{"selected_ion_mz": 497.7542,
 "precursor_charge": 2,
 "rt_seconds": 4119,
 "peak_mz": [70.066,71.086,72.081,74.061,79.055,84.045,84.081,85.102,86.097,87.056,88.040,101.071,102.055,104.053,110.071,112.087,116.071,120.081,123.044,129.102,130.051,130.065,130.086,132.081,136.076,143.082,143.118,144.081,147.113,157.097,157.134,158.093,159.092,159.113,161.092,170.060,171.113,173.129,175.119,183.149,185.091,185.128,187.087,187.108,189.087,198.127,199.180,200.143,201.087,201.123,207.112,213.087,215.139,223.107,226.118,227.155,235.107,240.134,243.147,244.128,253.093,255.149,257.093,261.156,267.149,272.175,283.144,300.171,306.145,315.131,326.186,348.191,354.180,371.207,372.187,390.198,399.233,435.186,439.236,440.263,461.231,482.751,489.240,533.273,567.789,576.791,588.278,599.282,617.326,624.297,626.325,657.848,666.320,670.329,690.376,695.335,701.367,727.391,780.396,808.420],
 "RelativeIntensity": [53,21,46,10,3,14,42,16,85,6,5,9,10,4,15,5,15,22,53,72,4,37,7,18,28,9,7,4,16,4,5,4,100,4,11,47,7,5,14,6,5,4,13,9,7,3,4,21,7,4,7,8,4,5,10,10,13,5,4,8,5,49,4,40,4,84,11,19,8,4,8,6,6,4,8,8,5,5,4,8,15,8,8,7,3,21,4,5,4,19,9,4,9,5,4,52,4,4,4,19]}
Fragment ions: {"147.11": "y1 +K", "261.16": "y2 +N", "390.20": "y3 +E", "461.23": "y4 +A", "624.30": "y5 +Y", "695.34": "y6 +A", "808.42": "y7 +L", "300.17": "b2 +WL", "371.21": "b3 +A", "129.10": "y1-H2O", "130.09": "y1-NH3", "243.15": "y2-H2O", "244.13": "y2-NH3", "372.19": "y3-H2O", "272.18": "a2", "489.24": "parent-NH3^2", "306.15": "int(AYA)", "315.13": "int(AEN)", "348.19": "int(LAY)", "435.19": "int(AYAE)", "84.05": "E-H2O immonium", "84.08": "K-NH3 immonium", "86.10": "L/I immonium", "87.06": "N immonium", "102.06": "E immonium", "136.08": "Y immonium", "159.09": "W immonium"}
Rank 1: WLAYAENK
How sure: 0.99
Other contenders: n/a
Mods: none
Theoretical neutral mass: 993.4920 Da
Precursor mass error: +1.9 ppm
Bonds covered: 7 of 7
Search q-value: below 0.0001
Observed mass: 993.494 Da
Stretches of unproven order: none

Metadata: Species listed for the study: Homo sapiens and Mus musculus. The sample was digested using trypsin. Instrument = Q Exactive.